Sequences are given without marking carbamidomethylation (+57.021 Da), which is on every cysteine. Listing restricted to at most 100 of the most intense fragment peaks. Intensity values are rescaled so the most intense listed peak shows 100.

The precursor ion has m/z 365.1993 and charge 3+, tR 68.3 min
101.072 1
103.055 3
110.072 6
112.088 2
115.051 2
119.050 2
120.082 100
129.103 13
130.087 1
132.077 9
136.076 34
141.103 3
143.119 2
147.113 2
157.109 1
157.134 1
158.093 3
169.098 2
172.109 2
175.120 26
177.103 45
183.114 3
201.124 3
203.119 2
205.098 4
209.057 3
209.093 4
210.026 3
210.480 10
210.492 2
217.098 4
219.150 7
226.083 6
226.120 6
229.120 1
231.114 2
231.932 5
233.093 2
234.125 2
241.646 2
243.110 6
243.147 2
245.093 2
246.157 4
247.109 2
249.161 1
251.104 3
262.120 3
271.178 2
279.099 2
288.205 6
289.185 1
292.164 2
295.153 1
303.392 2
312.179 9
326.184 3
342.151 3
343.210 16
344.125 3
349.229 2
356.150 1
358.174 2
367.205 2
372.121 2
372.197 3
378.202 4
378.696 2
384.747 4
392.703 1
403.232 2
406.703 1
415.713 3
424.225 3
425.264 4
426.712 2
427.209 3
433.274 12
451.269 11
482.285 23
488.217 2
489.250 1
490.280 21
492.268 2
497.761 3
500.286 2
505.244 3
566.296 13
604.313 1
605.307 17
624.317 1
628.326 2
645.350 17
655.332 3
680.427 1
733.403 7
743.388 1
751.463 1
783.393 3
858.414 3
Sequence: VFNKDFPAR (prob. 0.99)
Mods: none
Chemical formula: C51H76N14O13
Share of listed intensity explained: 38%
Bonds covered: 8 of 8
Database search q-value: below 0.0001
Precursor neutral mass: 1092.576 Da
Order not shown by the fragments: none
Peaks accounted for: immonium R-NH3 112.09 | immonium F 120.08 | y1-H2O 157.11 | y1-NH3 158.09 | y3++ 172.11 | y1 175.12 | a2 219.15 | y2 246.16 | y3-NH3 326.18 | y3 343.21 | int(NKD) 358.17 | y6++ 367.21 | b7-H2O++ 415.71 | y7++ 424.23 | y8-NH3++ 489.25 | y4 490.28 | y8++ 497.76 | int(FNKD) 505.24 | b5 604.31 | y5 605.31 | y6 733.40

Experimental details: Species sampled: Drosophila melanogaster. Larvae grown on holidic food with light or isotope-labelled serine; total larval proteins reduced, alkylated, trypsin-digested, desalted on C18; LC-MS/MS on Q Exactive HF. enzyme=trypsin. Fragmentation was carried out by HCD.